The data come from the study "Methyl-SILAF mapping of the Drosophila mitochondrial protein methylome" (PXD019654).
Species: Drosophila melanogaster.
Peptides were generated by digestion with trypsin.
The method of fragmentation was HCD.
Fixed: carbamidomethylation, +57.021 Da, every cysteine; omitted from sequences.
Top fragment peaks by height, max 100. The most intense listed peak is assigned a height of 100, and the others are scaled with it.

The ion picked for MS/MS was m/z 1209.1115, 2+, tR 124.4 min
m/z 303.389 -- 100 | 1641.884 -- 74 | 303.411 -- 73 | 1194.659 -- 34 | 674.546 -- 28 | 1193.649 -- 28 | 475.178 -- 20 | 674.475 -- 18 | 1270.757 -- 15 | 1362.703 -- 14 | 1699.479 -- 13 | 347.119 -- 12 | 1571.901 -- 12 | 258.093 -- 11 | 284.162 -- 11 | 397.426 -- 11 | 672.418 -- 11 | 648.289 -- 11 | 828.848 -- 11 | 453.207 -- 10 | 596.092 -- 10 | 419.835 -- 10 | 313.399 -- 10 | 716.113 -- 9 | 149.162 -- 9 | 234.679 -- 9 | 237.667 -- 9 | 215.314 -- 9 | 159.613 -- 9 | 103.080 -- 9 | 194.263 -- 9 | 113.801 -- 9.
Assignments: 284.162 [b3-H2O+] | 648.289 [b5+] | 672.418 [y5+] | 1270.757 [y11+] | 1641.884 [y14+]
What it could be: {"TSICWQPCNGSVELLQQLRK": "60%"}
Observed mass: 2416.208 Da